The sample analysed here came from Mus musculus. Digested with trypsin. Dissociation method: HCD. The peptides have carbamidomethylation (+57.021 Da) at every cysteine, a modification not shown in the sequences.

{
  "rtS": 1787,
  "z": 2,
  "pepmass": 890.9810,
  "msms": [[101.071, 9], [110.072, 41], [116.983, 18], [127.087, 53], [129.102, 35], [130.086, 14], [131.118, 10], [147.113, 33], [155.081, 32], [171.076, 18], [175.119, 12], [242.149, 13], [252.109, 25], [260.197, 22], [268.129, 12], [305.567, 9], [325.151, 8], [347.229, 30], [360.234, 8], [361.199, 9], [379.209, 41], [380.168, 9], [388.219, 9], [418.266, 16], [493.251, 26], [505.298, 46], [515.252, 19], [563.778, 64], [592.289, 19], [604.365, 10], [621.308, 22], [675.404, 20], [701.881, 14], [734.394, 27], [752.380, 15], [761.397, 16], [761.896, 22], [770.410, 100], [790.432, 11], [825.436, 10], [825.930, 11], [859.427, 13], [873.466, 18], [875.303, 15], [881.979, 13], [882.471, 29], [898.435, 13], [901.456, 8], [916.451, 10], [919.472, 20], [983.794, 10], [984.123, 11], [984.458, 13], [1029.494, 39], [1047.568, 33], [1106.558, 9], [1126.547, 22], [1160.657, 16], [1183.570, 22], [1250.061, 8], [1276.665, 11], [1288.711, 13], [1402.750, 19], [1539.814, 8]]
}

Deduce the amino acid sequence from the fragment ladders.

Since the precursor at m/z 890.9810 has charge 2+, its neutral mass is 1779.947 Da.

y ladder, read from the C-terminal end, beginning with water plus a proton (19.018):
y1 147.113: +128.095 = K
y2 260.197: +113.084 = L/I
y3 347.229: +87.032 = S
y4 418.266: +71.037 = A
y5 505.298: +87.032 = S
y6 604.365: +99.067 = V
y7 675.404: +71.039 = A
y8 790.432: +115.028 = D
y9 919.472: +129.040 = E
y10 1047.568: +128.096 = K
y11 1160.657: +113.089 = L/I
y12 1288.711: +128.054 = Q
y13 1402.750: +114.039 = N
y14 1539.814: +137.064 = H
The last y ion falls 241.14 short of MH+, which corresponds to a gap that may be L/I + Q (this step gives no order)

For the b series, read from the N-terminus and start from a proton (1.007):
b2 242.149: +241.142 = a gap that may be L/I + Q (this step gives no order)
b3 379.209: +137.060 = H
b4 493.251: +114.042 = N
b5 621.308: +128.057 = Q
b6 734.394: +113.086 = L/I
b? 1106.558: +372.164 = perhaps W + W
b? 1276.665: +170.107 = a gap that may be A + V, or G + L/I (this step gives no order)

What the steps support is (241.142 Da)HNQLKEDAVSASLK; they leave the rest open. I and L are not distinguished.

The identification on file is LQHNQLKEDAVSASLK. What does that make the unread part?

LQ accounts for the 241.142 gap (calc. 241.143).
Calculated mass 1779.948 Da; observed 1779.947 Da.

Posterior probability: 99%
Assignments: y1 +K (147.113); y2 +L (260.197); y3 +S (347.229); y4 +A (418.266); y5 +S (505.298); y6 +V (604.365); y7 +A (675.404); y8 +D (790.432); y9 +E (919.472); y10 +K (1047.568); y11 +L (1160.657); y12 +Q (1288.711); y13 +N (1402.750); y13^2 (701.881); y14 +H (1539.814); y14^2 (770.410); b2 +LQ (242.149); b3 +H (379.209); b4 +N (493.251); b5 +Q (621.308); b6 +L (734.394); b9 +KED (1106.558); b11 +AV (1276.665); y1-H2O (129.102); y1-NH3 (130.086); y9-H2O (901.456); y14-NH3^2 (761.896); y15-H2O^2 (825.436); y15-NH3^2 (825.930); b3-H2O (361.199); b14-H2O^2 (752.380); p-H2O^2 (881.979); p-NH3^2 (882.471); internal-HN (252.109); internal-QHN (380.168); Imm-Q (101.071); Imm-H (110.072)